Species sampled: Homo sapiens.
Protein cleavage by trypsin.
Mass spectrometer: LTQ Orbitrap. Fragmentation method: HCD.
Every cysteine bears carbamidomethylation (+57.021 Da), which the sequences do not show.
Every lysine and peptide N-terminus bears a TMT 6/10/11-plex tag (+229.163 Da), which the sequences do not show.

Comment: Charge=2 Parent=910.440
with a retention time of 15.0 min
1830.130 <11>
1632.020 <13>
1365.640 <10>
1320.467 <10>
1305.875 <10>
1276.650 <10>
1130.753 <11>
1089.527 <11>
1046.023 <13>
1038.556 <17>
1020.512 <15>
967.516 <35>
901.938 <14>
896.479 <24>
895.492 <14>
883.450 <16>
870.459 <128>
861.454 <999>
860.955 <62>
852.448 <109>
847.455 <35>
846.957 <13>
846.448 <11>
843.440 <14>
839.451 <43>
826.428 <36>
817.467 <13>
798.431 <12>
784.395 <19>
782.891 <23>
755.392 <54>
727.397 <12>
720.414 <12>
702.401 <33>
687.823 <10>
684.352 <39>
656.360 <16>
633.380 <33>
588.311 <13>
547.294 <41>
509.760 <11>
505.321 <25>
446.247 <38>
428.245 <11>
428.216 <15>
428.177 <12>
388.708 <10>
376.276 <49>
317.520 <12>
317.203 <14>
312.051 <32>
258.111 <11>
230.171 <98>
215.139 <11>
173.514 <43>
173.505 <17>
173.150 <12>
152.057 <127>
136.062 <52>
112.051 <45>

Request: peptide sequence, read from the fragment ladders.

Precursor (2+) at m/z 910.440: neutral mass 1818.865 Da.

y ions, from the C-terminus, starting at water plus a proton (19.018):
y1 376.276: +357.258 = K(+229.16)
y2 505.321: +129.045 = E
y3 633.380: +128.059 = Q
Spacing between the final y ion and MH+: 1186.49 = unidentified residues

Start at 1.007 (a proton) and follow the b series from the N-terminus:
b1 317.203: +316.196 = S with the terminal +229.16
b2 446.247: +129.044 = E
b3 547.294: +101.047 = T
b4 684.352: +137.058 = H
b5 755.392: +71.040 = A
b6 826.428: +71.036 = A
b7 883.450: +57.022 = G
b8 1020.512: +137.062 = H

From b 1020.512, y 633.380 and the neutral mass: 166.99 = S(+79.97)

Match: SETHAAGHS[+79.9663]QEK, calculated mass 1818.867 Da.

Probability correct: 0.99
Peak labels: cleaved tag at 230.17; internal QE at 258.11; b1 at 317.20; y1 at 376.28; b2 at 446.25; y2 at 505.32; b3 at 547.29; y9-H3PO4^2 at 588.31; y3 at 633.38; a4 at 656.36; b4 at 684.35; y10^2 at 687.82; y4-H3PO4 at 702.40; a5 at 727.40; b5 at 755.39; a6 at 798.43; b6 at 826.43; y5-H3PO4 at 839.45; precursor-H3PO4^2 at 861.45; b7 at 883.45; y6-H3PO4 at 896.48; precursor-NH3^2 at 901.94; y7-H3PO4 at 967.52; b8 at 1020.51; y8-H3PO4 at 1038.56; b9-H3PO4 at 1089.53; y10-H3PO4 at 1276.65